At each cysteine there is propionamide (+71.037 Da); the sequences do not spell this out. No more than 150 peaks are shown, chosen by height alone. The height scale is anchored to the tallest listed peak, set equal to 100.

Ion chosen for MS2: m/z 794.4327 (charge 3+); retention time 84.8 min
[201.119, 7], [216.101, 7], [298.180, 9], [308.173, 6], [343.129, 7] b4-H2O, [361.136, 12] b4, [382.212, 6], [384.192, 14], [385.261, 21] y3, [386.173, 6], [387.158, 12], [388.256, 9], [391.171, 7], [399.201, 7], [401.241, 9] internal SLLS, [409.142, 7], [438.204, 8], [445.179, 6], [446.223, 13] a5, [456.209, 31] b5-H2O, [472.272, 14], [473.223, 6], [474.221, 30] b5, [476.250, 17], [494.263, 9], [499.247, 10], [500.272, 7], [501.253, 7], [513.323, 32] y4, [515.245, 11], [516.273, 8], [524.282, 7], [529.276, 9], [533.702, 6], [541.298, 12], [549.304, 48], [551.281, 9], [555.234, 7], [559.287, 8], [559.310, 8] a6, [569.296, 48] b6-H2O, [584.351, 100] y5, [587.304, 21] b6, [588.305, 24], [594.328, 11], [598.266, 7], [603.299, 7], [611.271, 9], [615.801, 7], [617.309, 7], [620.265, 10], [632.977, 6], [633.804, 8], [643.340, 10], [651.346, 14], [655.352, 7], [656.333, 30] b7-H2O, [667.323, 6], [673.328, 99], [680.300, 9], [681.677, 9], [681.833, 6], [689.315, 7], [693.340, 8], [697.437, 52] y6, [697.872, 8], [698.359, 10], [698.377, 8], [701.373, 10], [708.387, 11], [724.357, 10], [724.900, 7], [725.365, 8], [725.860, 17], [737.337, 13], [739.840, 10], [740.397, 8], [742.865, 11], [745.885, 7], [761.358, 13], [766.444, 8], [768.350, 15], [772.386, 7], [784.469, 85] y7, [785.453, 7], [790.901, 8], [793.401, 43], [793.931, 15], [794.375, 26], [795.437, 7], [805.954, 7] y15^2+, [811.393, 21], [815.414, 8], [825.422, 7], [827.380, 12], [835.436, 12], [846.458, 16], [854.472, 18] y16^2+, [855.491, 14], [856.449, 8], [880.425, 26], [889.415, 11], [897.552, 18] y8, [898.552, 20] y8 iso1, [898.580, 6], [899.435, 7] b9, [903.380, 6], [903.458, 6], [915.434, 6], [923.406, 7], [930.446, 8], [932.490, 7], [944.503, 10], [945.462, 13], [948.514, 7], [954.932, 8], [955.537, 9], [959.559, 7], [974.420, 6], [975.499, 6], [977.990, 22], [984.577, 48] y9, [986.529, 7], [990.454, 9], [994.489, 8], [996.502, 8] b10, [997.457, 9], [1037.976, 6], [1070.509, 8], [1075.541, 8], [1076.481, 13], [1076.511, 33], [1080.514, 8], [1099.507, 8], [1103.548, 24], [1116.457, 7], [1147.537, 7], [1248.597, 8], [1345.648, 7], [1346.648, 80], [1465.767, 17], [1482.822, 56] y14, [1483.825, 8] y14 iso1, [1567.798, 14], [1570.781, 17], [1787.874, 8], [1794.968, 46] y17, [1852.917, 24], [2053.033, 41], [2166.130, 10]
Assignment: SADSLLSPQPSSNLSLSLAQPLR
Confidence: 99%
Chemical formula: C102H173N29O36
Precursor mass error: +6.9 ppm
Backbone bonds with an ion: 14 of 22
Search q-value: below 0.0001
Organism: Homo sapiens
Residues whose order the peaks leave open: S1-S4, S11-L14, P21-R23

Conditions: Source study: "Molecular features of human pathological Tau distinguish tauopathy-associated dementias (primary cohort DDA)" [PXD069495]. Species sampled: Homo sapiens. Conditions of this sample: material: cerebral cortex; clinical group: chronic traumatic encephalopathy; extract: sarkosyl-insoluble fraction. The digestion used trypsin. MS/MS acquired on timsTOF Pro.